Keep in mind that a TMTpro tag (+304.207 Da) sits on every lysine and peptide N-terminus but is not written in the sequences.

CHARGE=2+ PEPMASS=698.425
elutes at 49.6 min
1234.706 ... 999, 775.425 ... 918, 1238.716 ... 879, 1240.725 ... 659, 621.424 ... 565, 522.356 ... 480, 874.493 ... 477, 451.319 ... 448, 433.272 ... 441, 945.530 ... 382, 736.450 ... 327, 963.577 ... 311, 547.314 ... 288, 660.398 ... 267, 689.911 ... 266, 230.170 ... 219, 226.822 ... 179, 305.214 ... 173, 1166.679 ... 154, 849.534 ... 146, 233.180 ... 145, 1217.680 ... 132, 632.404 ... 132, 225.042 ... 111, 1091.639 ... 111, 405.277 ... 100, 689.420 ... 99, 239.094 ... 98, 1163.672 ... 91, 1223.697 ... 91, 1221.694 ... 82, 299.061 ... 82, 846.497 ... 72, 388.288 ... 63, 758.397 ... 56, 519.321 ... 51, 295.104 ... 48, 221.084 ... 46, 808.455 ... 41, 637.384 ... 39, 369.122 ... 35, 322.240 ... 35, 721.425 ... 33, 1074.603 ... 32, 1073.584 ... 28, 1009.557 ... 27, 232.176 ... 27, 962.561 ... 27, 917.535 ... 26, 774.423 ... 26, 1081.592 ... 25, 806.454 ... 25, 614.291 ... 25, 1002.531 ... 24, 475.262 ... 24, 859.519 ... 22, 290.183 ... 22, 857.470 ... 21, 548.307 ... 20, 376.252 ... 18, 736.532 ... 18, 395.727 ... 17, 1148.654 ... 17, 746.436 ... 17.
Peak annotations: y1+ +K at 451.32 | y2+ +A at 522.36 | y3+ +V at 621.42 | y4+ +D at 736.45 | y5+ +L at 849.53 | y6+ +N at 963.58 | b1+ +Q at 433.27 | b2+ +N at 547.31 | b3+ +L at 660.40 | b4+ +D at 775.43 | b5+ +V at 874.49 | b6+ +A at 945.53 | b4-NH3+ at 758.40 | b5-NH3+ at 857.47 | a1+ at 405.28 | a2+ at 519.32 | a3+ at 632.40 | a5+ at 846.50 | a6+ at 917.54 | parent-H2O++ at 689.42 | parent-NH3++ at 689.91 | whole tag at 305.21
Plausible peptides:
1. QNLDVAK (confidence 99%)
Modifications: only the fixed ones
Chemical formula: C49[13C]14H108N12[15N]4O18
Monoisotopic mass: 1394.8379 Da
Intensity explained: 56%
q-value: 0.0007
Species: Bdellovibrio bacteriovorus
Precursor neutral mass: 1394.835 Da

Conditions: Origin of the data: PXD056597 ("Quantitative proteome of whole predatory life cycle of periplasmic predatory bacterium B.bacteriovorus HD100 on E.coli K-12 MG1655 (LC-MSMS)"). The sample comes from Bdellovibrio bacteriovorus HD100. Experimental condition: strain: HD100 and K-12 MG1655; material: cell pellet; genotype: wild type; medium: Ca/HEPES buffer. The digestion used trypsin. The peptides were measured on Orbitrap Fusion Lumos.